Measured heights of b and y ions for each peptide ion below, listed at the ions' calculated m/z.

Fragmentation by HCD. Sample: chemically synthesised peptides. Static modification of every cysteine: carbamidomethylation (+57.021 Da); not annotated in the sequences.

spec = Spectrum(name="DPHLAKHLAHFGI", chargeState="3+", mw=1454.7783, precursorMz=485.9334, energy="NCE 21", ms2=[(794.431, 95, "y7+"), (662.849, 322, "b12++"), (662.362, 164, "b6+"), (657.372, 267, "y6+"), (634.338, 245, "b11++"), (622.357, 681, "y11++"), (560.804, 560, "b10++"), (553.827, 477, "y10++"), (544.288, 198, "y5+"), (534.267, 114, "b5+"), (497.285, 207, "y9++"), (473.251, 79, "y4+"), (463.230, 64, "b4+"), (461.767, 44, "y8++"), (456.756, 207, "b8++"), (400.214, 168, "b7++"), (397.719, 1000, "y7++"), (350.146, 140, "b3+"), (336.192, 347, "y3+"), (213.087, 121, "b2+"), (189.123, 239, "y2+"), (132.102, 164, "y1+")])

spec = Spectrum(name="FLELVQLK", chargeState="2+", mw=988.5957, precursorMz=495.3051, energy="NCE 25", ms2=[(842.535, 124, "y7+"), (729.451, 1000, "y6+"), (602.355, 9, "b5+"), (600.408, 246, "y5+"), (503.286, 28, "b4+"), (487.324, 148, "y4+"), (421.771, 45, "y7++"), (390.202, 124, "b3+"), (388.255, 77, "y3+"), (365.229, 5, "y6++"), (300.708, 1, "y5++"), (261.160, 479, "b2+"), (260.197, 48, "y2+"), (244.166, 3, "y4++"), (147.113, 25, "y1+")])

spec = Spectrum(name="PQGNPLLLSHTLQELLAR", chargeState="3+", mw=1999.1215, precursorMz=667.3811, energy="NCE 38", ms2=[(1603.953, 55, "y14+"), (1393.816, 293, "y12+"), (1280.732, 603, "y11+"), (1167.648, 917, "y10+"), (1080.616, 488, "y9+"), (943.557, 1000, "y8+"), (888.012, 137, "y16++"), (842.509, 724, "y7+"), (802.480, 454, "y14++"), (753.954, 63, "y13++"), (729.425, 539, "y6+"), (720.404, 180, "b7+"), (697.412, 200, "y12++"), (640.870, 84, "y11++"), (607.320, 171, "b6+"), (601.367, 289, "y5+"), (584.328, 132, "y10++"), (540.812, 238, "y9++"), (494.236, 108, "b5+"), (472.324, 255, "y4+"), (397.183, 583, "b4+"), (359.240, 149, "y3+"), (283.140, 256, "b3+"), (246.156, 127, "y2+"), (226.119, 893, "b2+"), (175.119, 462, "y1+")])